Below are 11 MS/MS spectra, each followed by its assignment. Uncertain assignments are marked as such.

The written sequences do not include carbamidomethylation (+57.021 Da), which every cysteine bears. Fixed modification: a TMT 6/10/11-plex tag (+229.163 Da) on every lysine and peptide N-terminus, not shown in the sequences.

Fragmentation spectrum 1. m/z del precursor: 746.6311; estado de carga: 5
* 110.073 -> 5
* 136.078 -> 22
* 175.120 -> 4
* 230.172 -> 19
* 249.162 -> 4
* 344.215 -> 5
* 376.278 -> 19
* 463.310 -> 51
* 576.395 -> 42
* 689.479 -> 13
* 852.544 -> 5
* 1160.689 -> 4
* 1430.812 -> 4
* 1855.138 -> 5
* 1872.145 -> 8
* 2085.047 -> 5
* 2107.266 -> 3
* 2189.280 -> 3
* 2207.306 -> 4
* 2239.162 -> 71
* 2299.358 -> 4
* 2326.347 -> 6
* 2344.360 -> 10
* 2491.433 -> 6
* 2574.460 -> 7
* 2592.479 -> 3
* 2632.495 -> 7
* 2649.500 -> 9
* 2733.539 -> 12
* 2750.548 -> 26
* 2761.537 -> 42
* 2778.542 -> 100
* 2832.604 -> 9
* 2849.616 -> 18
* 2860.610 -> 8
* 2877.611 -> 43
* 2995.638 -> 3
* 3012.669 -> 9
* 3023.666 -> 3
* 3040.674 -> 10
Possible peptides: no reliable match

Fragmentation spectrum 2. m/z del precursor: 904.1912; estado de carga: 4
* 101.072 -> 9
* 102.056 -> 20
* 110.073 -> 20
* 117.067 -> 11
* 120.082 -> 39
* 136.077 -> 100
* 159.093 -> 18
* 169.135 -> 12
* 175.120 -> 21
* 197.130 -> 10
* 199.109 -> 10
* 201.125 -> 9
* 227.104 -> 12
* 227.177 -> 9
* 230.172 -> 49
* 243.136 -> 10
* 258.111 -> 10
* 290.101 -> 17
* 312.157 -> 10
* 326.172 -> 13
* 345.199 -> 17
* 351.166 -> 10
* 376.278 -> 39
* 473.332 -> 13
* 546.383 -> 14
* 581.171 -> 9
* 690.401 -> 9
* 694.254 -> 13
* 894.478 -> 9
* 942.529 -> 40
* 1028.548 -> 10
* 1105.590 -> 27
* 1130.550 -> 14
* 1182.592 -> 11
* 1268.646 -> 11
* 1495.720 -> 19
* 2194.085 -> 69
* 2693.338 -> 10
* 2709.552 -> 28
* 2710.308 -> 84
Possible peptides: no reliable match

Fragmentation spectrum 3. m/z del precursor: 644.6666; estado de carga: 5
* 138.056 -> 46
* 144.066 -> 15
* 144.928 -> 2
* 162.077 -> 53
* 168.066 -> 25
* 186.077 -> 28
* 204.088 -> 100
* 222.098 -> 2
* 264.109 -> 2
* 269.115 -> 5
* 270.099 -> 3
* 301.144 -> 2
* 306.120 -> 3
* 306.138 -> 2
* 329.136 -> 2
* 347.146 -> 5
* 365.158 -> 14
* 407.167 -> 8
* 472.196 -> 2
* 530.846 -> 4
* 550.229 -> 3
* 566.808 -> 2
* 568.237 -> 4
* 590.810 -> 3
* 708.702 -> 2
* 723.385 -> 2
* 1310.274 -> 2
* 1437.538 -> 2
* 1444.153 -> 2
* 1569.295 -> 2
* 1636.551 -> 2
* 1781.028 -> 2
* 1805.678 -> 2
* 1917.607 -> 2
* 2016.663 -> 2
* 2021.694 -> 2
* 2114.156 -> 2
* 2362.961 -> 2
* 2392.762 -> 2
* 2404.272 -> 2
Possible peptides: no peptide assigned

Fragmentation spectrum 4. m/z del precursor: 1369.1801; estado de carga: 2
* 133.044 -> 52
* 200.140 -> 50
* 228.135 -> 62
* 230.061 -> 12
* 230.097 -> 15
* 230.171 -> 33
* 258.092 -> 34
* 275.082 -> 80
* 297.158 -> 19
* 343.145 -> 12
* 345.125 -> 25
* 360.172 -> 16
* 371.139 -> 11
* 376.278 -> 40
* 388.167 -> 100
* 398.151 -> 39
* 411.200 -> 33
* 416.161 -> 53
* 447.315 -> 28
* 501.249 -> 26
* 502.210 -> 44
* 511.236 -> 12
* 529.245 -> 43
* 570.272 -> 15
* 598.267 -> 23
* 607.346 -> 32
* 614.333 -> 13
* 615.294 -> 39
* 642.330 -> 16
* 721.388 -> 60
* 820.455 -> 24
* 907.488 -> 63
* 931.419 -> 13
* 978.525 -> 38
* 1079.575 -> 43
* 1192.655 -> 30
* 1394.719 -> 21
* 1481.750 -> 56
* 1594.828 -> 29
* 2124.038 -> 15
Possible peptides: not identified

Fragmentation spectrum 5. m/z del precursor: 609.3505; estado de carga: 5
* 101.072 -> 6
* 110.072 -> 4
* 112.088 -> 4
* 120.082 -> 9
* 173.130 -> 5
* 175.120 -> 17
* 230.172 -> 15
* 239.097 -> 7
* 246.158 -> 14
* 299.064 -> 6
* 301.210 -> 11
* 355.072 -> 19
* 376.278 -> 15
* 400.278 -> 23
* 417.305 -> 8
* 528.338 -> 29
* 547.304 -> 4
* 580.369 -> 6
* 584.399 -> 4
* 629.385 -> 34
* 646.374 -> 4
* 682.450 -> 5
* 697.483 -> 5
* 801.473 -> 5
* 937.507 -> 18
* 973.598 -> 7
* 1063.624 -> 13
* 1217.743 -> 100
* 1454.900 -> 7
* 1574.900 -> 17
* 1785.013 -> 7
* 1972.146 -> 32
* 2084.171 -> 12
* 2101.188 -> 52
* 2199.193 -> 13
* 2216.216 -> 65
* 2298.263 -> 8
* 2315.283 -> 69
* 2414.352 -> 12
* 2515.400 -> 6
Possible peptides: {"VAAGTVPEQPIHLLFLATTGELATHAR": "low, 60%"}
Assignments: Imm-Q (101.072) | Imm-H (110.072) | Imm-R-NH3 (112.088) | Imm-F (120.082) | y1+ (175.120) | whole tag (230.172) | y2+ (246.158) | b2+ (400.278) | b4+ (528.338) | b5+ (629.385) | y21-NH3+ (2298.263) | y21+ (2315.283) | y22+ (2414.352) | y23+ (2515.400)

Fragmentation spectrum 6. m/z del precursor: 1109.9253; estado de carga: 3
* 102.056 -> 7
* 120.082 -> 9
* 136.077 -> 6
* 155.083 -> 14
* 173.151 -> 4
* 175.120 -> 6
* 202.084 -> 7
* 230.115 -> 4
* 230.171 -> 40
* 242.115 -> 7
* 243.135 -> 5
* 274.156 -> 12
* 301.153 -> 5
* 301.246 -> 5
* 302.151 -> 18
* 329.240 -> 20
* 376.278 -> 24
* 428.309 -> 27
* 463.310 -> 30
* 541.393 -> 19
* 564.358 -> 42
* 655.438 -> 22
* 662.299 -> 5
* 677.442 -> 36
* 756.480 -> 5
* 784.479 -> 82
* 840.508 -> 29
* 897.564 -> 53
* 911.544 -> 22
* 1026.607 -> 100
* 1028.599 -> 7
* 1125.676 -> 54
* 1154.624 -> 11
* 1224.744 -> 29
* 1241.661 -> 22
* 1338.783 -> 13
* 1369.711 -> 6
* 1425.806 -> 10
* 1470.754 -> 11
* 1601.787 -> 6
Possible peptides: {"VVINELEVVNSPGFMTQSQDAYLTSK": "high, 99%"}
Assignments: Imm-E (102.056) | Imm-F (120.082) | Imm-Y (136.077) | PG internal (155.083) | NS internal (202.084) | TQ internal (230.115) | whole tag (230.171) | SPG internal (242.115) | EL internal (243.135) | VNS internal (301.153) | a1+ (301.246) | PGF internal (302.151) | b1+ (329.240) | y1+ (376.278) | b2+ (428.309) | y2+ (463.310) | b3+ (541.393) | y3+ (564.358) | b4+ (655.438) | PGFMTQ internal (662.299) | y4+ (677.442) | a5+ (756.480) | b5+ (784.479) | y5+ (840.508) | b6+ (897.564) | y6+ (911.544) | b7+ (1026.607) | b8+ (1125.676) | y8+ (1154.624) | b9+ (1224.744) | y9+ (1241.661) | b10+ (1338.783) | y10+ (1369.711) | b11+ (1425.806) | y11+ (1470.754)

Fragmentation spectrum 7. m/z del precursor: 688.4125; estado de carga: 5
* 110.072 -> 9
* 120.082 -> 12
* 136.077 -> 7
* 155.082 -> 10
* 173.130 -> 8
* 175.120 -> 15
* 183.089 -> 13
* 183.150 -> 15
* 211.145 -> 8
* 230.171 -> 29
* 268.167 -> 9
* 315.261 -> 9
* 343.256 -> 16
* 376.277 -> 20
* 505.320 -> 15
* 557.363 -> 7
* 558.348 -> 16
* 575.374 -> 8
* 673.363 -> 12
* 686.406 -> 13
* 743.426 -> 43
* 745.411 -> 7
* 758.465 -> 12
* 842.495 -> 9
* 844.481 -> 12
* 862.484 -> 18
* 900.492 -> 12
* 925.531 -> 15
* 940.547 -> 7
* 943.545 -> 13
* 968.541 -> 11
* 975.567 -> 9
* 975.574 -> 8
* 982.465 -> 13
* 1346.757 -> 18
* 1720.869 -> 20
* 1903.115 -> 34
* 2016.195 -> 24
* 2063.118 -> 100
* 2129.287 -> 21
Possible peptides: {"ITGGQGVTVGPILLGAAKPVHILNPQATTR": "fairly high, 90%"}
Assignments: Imm-H (110.072) | GP internal (155.082) | y1+ (175.120) | PI-CO internal (183.150) | PI internal (211.145) | whole tag (230.171) | GPI internal (268.167) | a1+ (315.261) | b1+ (343.256) | GAAK internal (557.363) | b4+ (558.348) | y6+ (673.363) | b5+ (686.406) | b6+ (743.426) | b7+ (842.495) | y8+ (900.492) | b8-H2O+ (925.531) | b8+ (943.545) | y12+ (1346.757) | y16+ (1903.115) | y17+ (2016.195) | y18+ (2129.287)

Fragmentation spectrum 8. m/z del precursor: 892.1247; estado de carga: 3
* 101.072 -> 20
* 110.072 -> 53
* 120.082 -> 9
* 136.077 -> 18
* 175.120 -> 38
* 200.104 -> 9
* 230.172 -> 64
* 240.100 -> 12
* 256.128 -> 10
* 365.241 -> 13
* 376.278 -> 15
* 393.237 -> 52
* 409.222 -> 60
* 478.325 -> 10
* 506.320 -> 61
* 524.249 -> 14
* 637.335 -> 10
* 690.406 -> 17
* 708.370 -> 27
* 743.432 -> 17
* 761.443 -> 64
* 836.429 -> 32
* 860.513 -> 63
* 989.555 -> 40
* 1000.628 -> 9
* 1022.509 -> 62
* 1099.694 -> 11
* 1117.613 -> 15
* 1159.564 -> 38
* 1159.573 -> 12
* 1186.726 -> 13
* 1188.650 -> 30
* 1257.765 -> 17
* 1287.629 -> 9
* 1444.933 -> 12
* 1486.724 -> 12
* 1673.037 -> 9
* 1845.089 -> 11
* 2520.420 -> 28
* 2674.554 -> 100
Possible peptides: {"YLPSAVEQAAQQHWQAIDAYR": "high, 99%"}
Assignments: Imm-Q (101.072) | Imm-H (110.072) | Imm-Y (136.077) | y1+ (175.120) | QA internal (200.104) | whole tag (230.172) | PSA internal (256.128) | a1+ (365.241) | b1+ (393.237) | y3+ (409.222) | a2+ (478.325) | b2+ (506.320) | y4+ (524.249) | y5+ (637.335) | b4+ (690.406) | y6+ (708.370) | b5-H2O+ (743.432) | b5+ (761.443) | y7+ (836.429) | b6+ (860.513) | b7+ (989.555) | y8+ (1022.509) | b8+ (1117.613) | y9+ (1159.564) | b9+ (1188.650) | y10+ (1287.629) | y12+ (1486.724)

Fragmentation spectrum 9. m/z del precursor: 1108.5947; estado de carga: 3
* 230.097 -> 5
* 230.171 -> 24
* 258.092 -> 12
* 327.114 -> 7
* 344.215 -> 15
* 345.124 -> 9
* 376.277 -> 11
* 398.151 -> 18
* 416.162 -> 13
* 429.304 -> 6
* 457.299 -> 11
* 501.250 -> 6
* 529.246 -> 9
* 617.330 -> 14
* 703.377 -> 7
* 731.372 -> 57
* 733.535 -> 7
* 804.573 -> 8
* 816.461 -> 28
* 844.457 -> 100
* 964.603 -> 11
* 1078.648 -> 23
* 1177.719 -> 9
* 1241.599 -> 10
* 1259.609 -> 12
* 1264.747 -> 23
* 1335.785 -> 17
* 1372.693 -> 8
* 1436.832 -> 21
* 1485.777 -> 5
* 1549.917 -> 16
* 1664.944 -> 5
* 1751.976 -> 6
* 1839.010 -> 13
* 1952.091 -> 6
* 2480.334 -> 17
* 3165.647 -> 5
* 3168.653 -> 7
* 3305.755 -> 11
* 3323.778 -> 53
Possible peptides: {"NLCNIPCSALLSSDITASVNCAKK": "high, 99%"}
Assignments: PC-CO internal (230.097) | whole tag (230.171) | PC internal (258.092) | PCS-H2O internal (327.114) | b1+ (344.215) | PCS internal (345.124) | y1+ (376.277) | PCSA internal (416.162) | a2+ (429.304) | b2+ (457.299) | LCNI internal (501.250) | PCSAL internal (529.246) | b3+ (617.330) | a4+ (703.377) | b4+ (731.372) | y2+ (733.535) | y3+ (804.573) | a5+ (816.461) | b5+ (844.457) | y4+ (964.603) | y5+ (1078.648) | y6+ (1177.719) | b9-H2O+ (1241.599) | b9+ (1259.609) | y7+ (1264.747) | y8+ (1335.785) | b10+ (1372.693) | y9+ (1436.832) | b11+ (1485.777) | y10+ (1549.917) | y11+ (1664.944) | y12+ (1751.976) | y13+ (1839.010) | y14+ (1952.091) | y19+ (2480.334) | precursor+ (3323.778)

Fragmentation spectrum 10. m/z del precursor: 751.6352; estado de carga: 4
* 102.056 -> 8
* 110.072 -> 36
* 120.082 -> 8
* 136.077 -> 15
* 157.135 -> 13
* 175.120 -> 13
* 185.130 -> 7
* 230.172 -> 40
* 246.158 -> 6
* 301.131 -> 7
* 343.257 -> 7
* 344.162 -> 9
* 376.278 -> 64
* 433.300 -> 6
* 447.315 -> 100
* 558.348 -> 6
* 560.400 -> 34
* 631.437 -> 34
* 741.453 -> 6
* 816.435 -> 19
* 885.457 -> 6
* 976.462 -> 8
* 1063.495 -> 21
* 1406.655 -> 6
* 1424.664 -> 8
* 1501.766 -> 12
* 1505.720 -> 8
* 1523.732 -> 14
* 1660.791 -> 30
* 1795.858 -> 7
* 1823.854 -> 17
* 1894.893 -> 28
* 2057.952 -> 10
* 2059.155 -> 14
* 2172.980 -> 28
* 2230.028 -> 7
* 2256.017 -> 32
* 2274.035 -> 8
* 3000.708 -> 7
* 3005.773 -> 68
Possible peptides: {"LTNEECSPYTVHYAYDTVALAK": "high, 99%"}
Assignments: Imm-E (102.056) | Imm-H (110.072) | Imm-Y (136.077) | AL-CO internal (157.135) | AL internal (185.130) | whole tag (230.172) | HY internal (301.131) | b1+ (343.257) | y1+ (376.278) | y2+ (447.315) | b3+ (558.348) | y3+ (560.400) | y4+ (631.437) | b5+ (816.435) | b6+ (976.462) | b7+ (1063.495) | b10-H2O+ (1406.655) | b10+ (1424.664) | b11-H2O+ (1505.720) | b11+ (1523.732) | b12+ (1660.791) | a13+ (1795.858) | b13+ (1823.854) | b14+ (1894.893) | b15+ (2057.952) | b16+ (2172.980) | b17-H2O+ (2256.017) | b17+ (2274.035)

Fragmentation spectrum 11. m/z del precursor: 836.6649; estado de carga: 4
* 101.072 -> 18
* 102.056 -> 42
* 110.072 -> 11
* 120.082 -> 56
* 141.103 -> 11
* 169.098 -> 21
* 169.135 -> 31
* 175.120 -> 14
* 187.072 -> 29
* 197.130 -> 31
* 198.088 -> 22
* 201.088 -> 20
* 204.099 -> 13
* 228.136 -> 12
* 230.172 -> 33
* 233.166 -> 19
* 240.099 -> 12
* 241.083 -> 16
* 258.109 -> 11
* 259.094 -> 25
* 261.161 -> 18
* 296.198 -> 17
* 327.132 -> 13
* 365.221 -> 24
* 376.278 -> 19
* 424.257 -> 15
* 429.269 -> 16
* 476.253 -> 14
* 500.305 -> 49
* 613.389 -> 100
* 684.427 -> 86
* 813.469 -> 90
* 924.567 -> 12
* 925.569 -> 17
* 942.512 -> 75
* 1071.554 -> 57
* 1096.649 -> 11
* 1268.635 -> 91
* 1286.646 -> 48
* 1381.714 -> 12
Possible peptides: {"AQAIAEEEQSLFIEPAPVVQATTEGEGDNA": "fairly high, 90%"}
Assignments: Imm-Q (101.072) | Imm-E (102.056) | Imm-F (120.082) | PA-CO internal (141.103) | PA internal (169.098) | PV-CO internal (169.135) | y2-NH3+ (187.072) | PV internal (197.130) | AE internal (201.088) | y2+ (204.099) | VQ internal (228.136) | whole tag (230.172) | LF-CO internal (233.166) | EQ-H2O internal (240.099) | EE-H2O internal (241.083) | EQ internal (258.109) | EE internal (259.094) | LF internal (261.161) | PVV internal (296.198) | PAPV internal (365.221) | PVVQ internal (424.257) | b2+ (429.269) | QSLF internal (476.253) | b3+ (500.305) | b4+ (613.389) | b5+ (684.427) | b6+ (813.469) | b7+ (942.512) | b8+ (1071.554) | b10-H2O+ (1268.635) | b10+ (1286.646) | b11-H2O+ (1381.714)

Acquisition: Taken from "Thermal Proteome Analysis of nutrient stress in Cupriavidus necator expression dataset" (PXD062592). The sample material stems from Cupriavidus necator H16. Proteins were digested with trypsin. The instrument was Q Exactive. Processing: isotope clusters collapsed and converted to charge 1; other peaks left as measured.